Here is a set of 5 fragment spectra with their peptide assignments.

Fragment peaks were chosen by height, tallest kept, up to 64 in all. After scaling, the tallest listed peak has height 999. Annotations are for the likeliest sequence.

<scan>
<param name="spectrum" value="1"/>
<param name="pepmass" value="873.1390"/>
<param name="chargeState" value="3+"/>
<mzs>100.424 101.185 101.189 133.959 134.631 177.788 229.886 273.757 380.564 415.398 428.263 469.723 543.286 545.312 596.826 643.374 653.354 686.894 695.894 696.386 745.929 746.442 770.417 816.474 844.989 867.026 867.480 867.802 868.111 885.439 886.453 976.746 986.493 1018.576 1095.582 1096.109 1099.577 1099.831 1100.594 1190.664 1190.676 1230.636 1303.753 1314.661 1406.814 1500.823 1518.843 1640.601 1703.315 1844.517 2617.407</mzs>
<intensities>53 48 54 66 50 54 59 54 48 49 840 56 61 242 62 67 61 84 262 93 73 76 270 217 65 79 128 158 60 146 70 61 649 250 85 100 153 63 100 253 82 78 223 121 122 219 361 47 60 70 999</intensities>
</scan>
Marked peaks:
2617.407  parent
428.263  y_4
986.493  y_9
1518.843  b_10
770.417  y_7
695.894  b_9++
1190.664  b_7
1018.576  b_5
545.312  b_6++
1303.753  b_8
1500.823  b_10-H2O
1099.577  y_10
885.439  y_8
1314.661  y_12
1095.582  b_16++
686.894  b_9-H2O++
643.374  b_8-H2O++
543.286  y_5
Rank 1: [TMT6plex]-K[TMT6plex]AC[Propionamide]ADATLSQITN[Deamidated]NIDPVGR
Conf.: 0.98
Theoretical neutral mass: 2616.3947 Da
Mass error: +0.2 ppm
Explained intensity: 68%
From protein: Guanine nucleotide-binding protein G(I)/G(S)/G(T) subunit beta-1 (Gnb1, P62874)
Residues whose order the peaks leave open: K1-D5, N14-I15, P17-R20

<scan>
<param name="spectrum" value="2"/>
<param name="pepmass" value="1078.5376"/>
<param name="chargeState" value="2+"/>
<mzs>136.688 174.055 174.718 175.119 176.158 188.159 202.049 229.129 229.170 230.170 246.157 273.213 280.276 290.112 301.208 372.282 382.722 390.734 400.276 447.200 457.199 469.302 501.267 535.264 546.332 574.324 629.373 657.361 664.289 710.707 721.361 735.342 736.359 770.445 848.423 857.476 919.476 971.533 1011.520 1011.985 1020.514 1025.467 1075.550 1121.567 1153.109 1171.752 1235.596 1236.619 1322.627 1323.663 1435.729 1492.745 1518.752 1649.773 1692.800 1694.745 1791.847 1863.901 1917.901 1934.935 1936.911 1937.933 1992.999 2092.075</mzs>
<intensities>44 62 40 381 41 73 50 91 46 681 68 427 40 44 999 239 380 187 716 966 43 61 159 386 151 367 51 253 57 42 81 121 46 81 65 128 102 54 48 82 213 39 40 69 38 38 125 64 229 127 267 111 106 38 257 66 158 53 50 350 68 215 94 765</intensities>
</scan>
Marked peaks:
301.208  b_1
447.200  y_3-NH3
400.276  b_2
230.170  intact tag
273.213  a_1
535.264  y_4
175.119  y_1
574.324  b_3
1435.729  y_13
1692.800  y_15-CH4SO
657.361  b_4-CH4SO
372.282  a_2
1322.627  y_12
1020.514  y_9
546.332  a_3
857.476  b_6-CH4SO
1235.596  y_11
735.342  y_6
1518.752  y_14-CH4SO
919.476  y_8
229.129  y_2-NH3
721.361  b_4
770.445  b_5-CH4SO
1121.567  y_10
246.157  y_2
848.423  y_7
290.112  int(AW[Dioxidation])
Rank 1: [TMT6plex]-AVC[Propionamide]M[Oxidation]LSNTTAIAEAW[Dioxidation]AR
Conf.: 0.90
Theoretical neutral mass: 2155.0605 Da
Mass error: +0.1 ppm
Explained intensity: 66%
Residues whose order the peaks leave open: A12-E13, A14-W15

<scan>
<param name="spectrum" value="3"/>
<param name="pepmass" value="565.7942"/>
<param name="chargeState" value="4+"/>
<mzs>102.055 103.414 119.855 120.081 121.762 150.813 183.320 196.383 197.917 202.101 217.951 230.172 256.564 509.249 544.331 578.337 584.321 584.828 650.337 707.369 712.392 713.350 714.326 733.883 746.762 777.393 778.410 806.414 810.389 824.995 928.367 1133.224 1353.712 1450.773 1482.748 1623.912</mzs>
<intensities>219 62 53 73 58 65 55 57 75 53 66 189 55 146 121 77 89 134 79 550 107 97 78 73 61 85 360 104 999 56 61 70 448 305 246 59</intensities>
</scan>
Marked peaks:
810.389  y_8
707.369  b_4
1353.712  y_11
778.410  b_5
1450.773  b_9
1482.748  y_12
102.055  Imm-E
230.172  intact tag
509.249  y_5
544.331  int(GQ[Deamidated]K[TMT6plex])
713.350  y_7
584.321  y_9++
777.393  y_13++
120.081  Imm-F
Rank 1: [TMT6plex]-FSWGAEGQ[Deamidated]K[TMT6plex]PGFGYGGR
Conf.: 0.90
Theoretical neutral mass: 2259.1478 Da
Mass error: -0.1 ppm
Explained intensity: 72%
Residues whose order the peaks leave open: F1-G4, G7-Q8, G11-F12, G13-R17

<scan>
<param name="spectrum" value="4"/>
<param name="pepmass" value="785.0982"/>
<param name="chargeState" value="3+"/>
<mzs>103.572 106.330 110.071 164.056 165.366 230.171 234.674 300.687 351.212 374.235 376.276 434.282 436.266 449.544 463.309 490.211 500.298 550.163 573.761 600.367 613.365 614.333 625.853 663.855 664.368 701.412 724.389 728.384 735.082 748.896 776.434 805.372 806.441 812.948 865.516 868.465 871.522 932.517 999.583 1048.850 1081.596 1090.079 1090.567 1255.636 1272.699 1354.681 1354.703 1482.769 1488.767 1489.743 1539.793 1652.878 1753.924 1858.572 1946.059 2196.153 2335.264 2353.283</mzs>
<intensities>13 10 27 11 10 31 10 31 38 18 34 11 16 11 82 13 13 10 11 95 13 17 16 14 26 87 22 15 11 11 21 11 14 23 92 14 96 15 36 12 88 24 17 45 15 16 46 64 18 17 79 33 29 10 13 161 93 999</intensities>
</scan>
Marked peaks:
2353.283  parent
871.522  y_6
600.367  y_3
865.516  b_3
1081.596  b_5
701.412  y_4
463.309  y_2
1539.793  b_9
1482.769  b_8
1354.703  b_7
1255.636  b_6
351.212  y_4++
999.583  y_7
376.276  y_1
1652.878  b_10
230.171  intact tag
300.687  y_3++
1753.924  b_11
110.071  Imm-H
1488.767  y_11
436.266  y_6++
1272.699  y_9
868.465  b_11-H2O++
500.298  y_7++
Rank 1: [TMT6plex]-K[TMT6plex]YN[Deamidated]TDC[Propionamide]VQGLTHSK[TMT6plex]
Conf.: 0.98
Theoretical neutral mass: 2352.2716 Da
Mass error: +0.5 ppm
Explained intensity: 75%
From protein: Sodium/potassium-transporting ATPase subunit alpha-3 (Atp1a3, Q6PIC6)
Residues whose order the peaks leave open: K1-N3, T4-D5

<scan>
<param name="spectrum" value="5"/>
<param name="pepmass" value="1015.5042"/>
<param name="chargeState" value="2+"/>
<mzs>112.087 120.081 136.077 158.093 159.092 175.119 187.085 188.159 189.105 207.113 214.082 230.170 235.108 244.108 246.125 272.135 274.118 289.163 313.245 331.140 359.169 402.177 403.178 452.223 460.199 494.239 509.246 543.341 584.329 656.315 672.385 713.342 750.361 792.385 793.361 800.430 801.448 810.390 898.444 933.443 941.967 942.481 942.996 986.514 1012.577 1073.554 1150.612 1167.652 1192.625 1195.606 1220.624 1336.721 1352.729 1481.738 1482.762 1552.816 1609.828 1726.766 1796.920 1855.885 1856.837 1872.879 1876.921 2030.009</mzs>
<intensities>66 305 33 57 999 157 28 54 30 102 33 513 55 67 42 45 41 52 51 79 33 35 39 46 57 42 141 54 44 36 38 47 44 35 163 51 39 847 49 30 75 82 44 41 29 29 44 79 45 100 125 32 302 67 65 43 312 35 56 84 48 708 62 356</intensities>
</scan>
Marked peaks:
159.092  Imm-W
810.390  y_8
230.170  intact tag
2030.009  parent
1609.828  y_14
120.081  Imm-F
1352.729  y_11
793.361  y_8-NH3
175.119  y_1
509.246  y_5
1220.624  b_9
207.113  a_2
1855.885  b_16
331.140  int(SWG)
1167.652  y_9
941.967  y_16++
244.108  int(WG)
112.087  Imm-R-NH3
460.199  b_4-H2O
158.093  y_1-NH3
235.108  b_2
543.341  int(GQK[TMT6plex])
289.163  y_3
713.342  y_7
452.223  y_4
1192.625  a_9
272.135  y_3-NH3
584.329  y_9++
1150.612  y_9-NH3
1552.816  y_13
246.125  int(SW-CO)
274.118  int(SW)
403.178  b_3-H2O
672.385  int(EGQK[TMT6plex])
656.315  y_6
402.177  int(SWGA)
359.169  int(PGFG)
136.077  Imm-Y
Rank 1: FSWGAEGQK[TMT6plex]PGFGYGGR
Conf.: 0.99
Theoretical neutral mass: 2029.0009 Da
Mass error: -3.5 ppm
Explained intensity: 75%
Residues whose order the peaks leave open: A5-E6, G7-Q8

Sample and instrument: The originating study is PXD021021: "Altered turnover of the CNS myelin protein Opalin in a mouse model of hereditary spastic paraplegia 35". The sample material stems from Mus musculus. The study asks how loss of fatty acid 2-hydroxylase (FA2H), the cause of spastic paraplegia 35, changes the protein make-up of central nervous system myelin. Brain myelin from wild-type and FA2H knockout mice aged 6, 13 and 17 months was compared by TMT-labelled quantitative proteomics. Myelin purified from brain by sucrose gradient; acetone precipitation, DTT reduction, acrylamide alkylation, trypsin digestion, TMTsixplex labelling, OFFGEL fractionation (12 fractions), StageTip desalting; Easy-nLC C18 60 min gradient, Orbitrap Velos HCD top10. Peptides were generated by digestion with trypsin. Spectrometer: LTQ Orbitrap Velos. Fragment peaks have been charge-reduced to 1+ wherever their charge could be determined.